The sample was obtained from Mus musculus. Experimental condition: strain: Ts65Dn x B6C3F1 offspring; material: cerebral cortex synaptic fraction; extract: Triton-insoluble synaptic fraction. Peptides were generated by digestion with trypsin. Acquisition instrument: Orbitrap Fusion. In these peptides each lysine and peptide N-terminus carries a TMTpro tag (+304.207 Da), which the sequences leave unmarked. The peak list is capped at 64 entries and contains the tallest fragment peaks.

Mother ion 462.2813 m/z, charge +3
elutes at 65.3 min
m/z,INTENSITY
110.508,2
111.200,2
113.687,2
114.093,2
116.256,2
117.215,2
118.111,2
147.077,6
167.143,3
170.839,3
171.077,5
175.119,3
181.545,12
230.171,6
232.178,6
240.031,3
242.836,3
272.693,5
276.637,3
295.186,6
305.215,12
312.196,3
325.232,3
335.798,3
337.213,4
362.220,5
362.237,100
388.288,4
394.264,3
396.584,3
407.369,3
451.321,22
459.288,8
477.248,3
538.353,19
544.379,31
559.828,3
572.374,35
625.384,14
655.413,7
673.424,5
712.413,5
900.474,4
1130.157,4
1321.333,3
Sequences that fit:
#1 GPITSSSK: secure, 99%
Modifications: only the fixed ones | Chemical formula: C48[13C]14H107N11[15N]4O19 | Bonds covered: 7 of 7 | Neutral mass: 1383.822 Da
Fragment matches:
305.215 → tag ion
362.237 → b(1)
451.321 → y(1)
459.288 → b(2)
538.353 → y(2)
544.379 → a(3)
572.374 → b(3)
625.384 → y(3)
655.413 → b(4)-H2O
673.424 → b(4)
712.413 → y(4)